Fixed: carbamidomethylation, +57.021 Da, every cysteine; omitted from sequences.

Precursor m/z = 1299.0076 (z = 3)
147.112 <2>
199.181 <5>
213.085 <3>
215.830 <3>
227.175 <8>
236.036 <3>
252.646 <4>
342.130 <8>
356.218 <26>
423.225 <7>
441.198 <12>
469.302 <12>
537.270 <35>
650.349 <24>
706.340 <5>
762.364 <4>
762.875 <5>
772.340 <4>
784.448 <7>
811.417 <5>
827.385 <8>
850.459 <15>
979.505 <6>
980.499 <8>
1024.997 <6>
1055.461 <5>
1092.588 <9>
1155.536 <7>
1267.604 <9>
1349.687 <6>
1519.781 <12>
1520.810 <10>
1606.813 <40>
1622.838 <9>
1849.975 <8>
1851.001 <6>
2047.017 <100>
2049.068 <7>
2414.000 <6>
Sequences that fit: {"ILELPFASGTM[Oxidation]SM[Oxidation]LVLLPDEVSGLEQLESIINFEK": 0.90}
Mods: oxidation on M11 and oxidation on M13 | Mass error: +1.9 ppm | Protein match: Ovalbumin (SERPINB14, P01012) | Organism: Gallus gallus | Precursor neutral mass: 3894.001 Da | Order taken from the database: P5-A7, S8-V15, P18-V21, G23-L24, E25-Q26, S29-I30, F33-E34
Fragment assignments:
- y1, 147.112
- a2, 199.181
- int PD, 213.085
- b2, 227.175
- int PDE, 342.130
- b3, 356.218
- y3, 423.225
- int PDEV, 441.198
- b4, 469.302
- y4, 537.270
- y5, 650.349
- b7, 784.448
- y7, 850.459
- y8, 979.505
- y9, 1092.588
- y11, 1349.687
- y13, 1519.781
- y14, 1606.813
- b15, 1622.838
- y18, 2047.017

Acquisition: The sample derives from Homo sapiens. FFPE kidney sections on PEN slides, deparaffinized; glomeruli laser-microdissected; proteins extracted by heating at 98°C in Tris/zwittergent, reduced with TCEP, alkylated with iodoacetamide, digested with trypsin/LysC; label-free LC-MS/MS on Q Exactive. Sample conditions: material: kidney glomeruli (laser-microdissected, FFPE biopsy); clinical group: membranous nephropathy. The proteins had been digested by trypsin. Instrument for these spectra: Q Exactive.